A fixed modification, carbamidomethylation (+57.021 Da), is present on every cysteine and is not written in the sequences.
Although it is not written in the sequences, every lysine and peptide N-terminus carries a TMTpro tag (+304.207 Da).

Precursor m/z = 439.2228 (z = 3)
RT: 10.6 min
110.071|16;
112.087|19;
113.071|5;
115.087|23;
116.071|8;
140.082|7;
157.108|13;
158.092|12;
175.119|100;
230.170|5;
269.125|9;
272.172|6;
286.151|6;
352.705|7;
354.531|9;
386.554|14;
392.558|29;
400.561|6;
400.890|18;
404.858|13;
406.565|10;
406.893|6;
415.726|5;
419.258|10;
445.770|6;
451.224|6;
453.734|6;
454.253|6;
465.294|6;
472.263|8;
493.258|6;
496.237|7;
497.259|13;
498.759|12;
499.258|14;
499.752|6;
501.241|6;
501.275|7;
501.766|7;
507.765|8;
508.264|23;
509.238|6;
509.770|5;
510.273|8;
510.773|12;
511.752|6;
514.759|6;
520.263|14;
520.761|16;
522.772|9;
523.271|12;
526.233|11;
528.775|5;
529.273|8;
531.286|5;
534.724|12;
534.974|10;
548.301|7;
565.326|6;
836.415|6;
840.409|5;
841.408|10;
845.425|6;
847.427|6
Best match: GGERGS(+79.97)GRR [99%]
Mods: phosphorylation on S6
Mass error: -1.0 ppm
Bonds covered: 4 of 8
Precursor neutral mass: 1314.647 Da
Fragment annotation: 175.119 = y1 +R | 419.258 = b2 +GG | 548.301 = b3 +E | 352.705 = b4^2 +R | 157.108 = y1-H2O | 158.092 = y1-NH3 | 415.726 = b6-H3PO4^2 | 406.565 = precursor-H3PO4^3 | 112.087 = imm(R-NH3)

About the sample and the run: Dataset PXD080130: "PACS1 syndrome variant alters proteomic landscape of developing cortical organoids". The sample analysed here came from Homo sapiens. Sample conditions: material: cortical organoids. The protein sample was treated with trypsin for digestion. Instrument and fragmentation method: Orbitrap Fusion Lumos, HCD.